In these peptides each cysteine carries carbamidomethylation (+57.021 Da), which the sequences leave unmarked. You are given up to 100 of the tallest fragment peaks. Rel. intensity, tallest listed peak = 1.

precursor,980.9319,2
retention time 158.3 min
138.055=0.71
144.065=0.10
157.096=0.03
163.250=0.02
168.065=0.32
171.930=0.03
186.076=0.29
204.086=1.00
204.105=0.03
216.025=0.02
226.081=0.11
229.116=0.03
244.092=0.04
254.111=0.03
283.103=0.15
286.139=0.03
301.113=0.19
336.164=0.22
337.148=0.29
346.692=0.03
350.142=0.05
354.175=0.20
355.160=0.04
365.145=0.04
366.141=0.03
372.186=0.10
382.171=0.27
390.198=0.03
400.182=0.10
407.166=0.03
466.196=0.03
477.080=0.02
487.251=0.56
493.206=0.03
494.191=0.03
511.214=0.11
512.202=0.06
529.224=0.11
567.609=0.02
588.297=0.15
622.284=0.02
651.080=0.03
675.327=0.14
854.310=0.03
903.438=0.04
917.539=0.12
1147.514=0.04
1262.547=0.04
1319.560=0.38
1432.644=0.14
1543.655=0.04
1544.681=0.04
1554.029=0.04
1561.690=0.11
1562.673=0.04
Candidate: ENGVEIGDEDDLSTPNEK [very strong, 99%]
Mods: none
Molecular formula: C79H125N21O37
Calculated mass: 1959.8545 Da
Error: -2.7 ppm
Bonds covered: 12 of 17
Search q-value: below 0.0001
Source protein: Aspartate--tRNA ligase, cytoplasmic (TRIADDRAFT_56497, B3RYB0)
Location: 391-408
Precursor neutral mass: 1959.849 Da
Explained peaks: 157.096 = internal GV, 226.081 = b2-18, 229.116 = internal VE, 244.092 = b2, 283.103 = b3-18, 286.139 = internal GVE, 301.113 = b3, 372.186 = y3-18, 382.171 = b4-18, 390.198 = y3, 400.182 = b4, 487.251 = y4, 511.214 = b5-18, 512.202 = b5-17, 529.224 = b5, 588.297 = y5, 675.327 = y6, 903.438 = y8, 1147.514 = y10, 1262.547 = y11, 1319.560 = y12, 1432.644 = y13, 1543.655 = y14-18, 1544.681 = y14-17, 1561.690 = y14

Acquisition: Sample from Trichoplax sp. H2. Experimental condition: material: whole animals. Peptides were generated by digestion with trypsin. Instrument and fragmentation method: Q Exactive, HCD.